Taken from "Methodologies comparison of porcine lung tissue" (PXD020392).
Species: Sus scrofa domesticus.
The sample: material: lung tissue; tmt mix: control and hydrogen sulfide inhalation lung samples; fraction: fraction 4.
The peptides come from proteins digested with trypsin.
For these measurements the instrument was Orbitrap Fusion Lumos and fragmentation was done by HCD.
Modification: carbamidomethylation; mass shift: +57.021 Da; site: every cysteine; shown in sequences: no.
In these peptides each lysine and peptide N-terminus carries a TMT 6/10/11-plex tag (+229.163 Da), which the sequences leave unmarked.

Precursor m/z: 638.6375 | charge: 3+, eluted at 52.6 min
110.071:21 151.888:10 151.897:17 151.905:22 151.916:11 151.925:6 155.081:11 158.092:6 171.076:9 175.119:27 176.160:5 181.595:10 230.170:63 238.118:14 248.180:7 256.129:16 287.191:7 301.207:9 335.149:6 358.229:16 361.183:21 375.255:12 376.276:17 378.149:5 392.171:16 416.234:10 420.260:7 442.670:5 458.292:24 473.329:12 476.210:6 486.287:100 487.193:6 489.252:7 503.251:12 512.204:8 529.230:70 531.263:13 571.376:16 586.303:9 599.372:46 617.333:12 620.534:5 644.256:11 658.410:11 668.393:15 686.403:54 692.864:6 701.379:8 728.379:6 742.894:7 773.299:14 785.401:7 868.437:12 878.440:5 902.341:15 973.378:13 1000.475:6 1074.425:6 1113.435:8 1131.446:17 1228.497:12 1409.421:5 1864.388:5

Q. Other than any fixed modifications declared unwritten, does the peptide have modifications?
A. Negative.

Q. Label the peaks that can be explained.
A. 175.119 is y1 | 335.149 is y2 | 392.171 is y3 | 529.230 is y4 | 644.256 is y5 | 773.299 is y6 | 902.341 is y7 | 973.378 is y8 | 487.193 is y8^2 | 1074.425 is y9 | 1131.446 is y10 | 1228.497 is y11 | 301.207 is b1 | 358.229 is b2 | 486.287 is b3 | 599.372 is b4 | 686.403 is b5 | 158.092 is y1-17 | 512.204 is y4-17 | 378.149 is y6-18^2 | 442.670 is y7-18^2 | 1113.435 is y10-18 | 668.393 is b5-18 | 458.292 is a3 | 571.376 is a4 | 658.410 is a5 | 155.081 is internal PG | 238.118 is internal PGT-18 | 256.129 is internal PGT | 110.071 is immonium H | 230.170 is cleaved tag

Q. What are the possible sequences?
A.
* AGQLSPGTAEEDHGCR, 0.99

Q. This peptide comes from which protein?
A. C-type mannose receptor 2 (A0A480YGB5), residues 513 to 528; number of other genes with the same peptide: 38.